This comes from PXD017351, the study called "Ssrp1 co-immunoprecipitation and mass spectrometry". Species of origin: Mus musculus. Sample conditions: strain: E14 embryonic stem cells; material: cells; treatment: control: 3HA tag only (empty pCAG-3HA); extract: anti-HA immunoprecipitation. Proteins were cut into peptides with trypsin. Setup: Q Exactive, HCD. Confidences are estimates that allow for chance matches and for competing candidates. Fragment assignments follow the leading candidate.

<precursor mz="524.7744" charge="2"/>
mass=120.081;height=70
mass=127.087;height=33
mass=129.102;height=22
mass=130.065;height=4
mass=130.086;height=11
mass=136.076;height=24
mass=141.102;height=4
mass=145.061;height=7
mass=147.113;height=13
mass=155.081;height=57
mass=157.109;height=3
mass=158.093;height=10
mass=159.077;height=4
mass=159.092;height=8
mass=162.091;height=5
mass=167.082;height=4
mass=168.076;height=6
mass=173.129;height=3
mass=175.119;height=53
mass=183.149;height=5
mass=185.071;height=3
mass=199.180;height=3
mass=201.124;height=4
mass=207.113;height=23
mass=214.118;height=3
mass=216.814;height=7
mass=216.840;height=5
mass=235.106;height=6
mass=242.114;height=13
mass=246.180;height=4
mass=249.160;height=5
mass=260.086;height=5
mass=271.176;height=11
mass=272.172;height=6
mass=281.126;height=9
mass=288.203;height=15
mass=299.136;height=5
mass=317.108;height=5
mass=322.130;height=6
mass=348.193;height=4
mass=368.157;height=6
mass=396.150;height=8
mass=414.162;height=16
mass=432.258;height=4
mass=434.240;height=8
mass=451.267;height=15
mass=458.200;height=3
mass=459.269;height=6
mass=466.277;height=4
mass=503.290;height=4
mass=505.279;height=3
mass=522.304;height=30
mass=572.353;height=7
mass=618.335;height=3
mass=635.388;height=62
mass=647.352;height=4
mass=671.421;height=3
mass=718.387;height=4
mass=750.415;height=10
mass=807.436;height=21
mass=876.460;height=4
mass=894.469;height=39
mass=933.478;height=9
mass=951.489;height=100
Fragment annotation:
  127.087 a2+
  136.076 imm(Y)
  145.061 internal-GS
  155.081 b2+
  157.109 y1-H2O+
  158.093 y1-NH3+
  175.119 y1+
  207.113 internal-AY-CO
  214.118 a3+
  235.106 internal-AY
  242.114 b3+
  260.086 internal-SGD
  271.176 y2-NH3+
  281.126 b4-H2O+
  288.203 y2+
  299.136 b4+
  317.108 internal-GSGD
  348.193 internal-LAY
  396.150 b5-H2O+
  414.162 b5+
  434.240 y3-NH3+
  451.267 y3+
  505.279 y4-NH3+
  522.304 y4+
  635.388 y5+
  750.415 y6+
  807.436 y7+
  876.460 y8-H2O+
  894.469 y8+
  933.478 y9-H2O+
  951.489 y9+
First choice: PGSGDLAYLR [99%]
Modifications: none
Elemental formula: C46H73N13O15
Monoisotopic mass: 1047.5349 Da
Explained intensity: 71%
Bond coverage: 9 of 9
Measured neutral mass: 1047.534 Da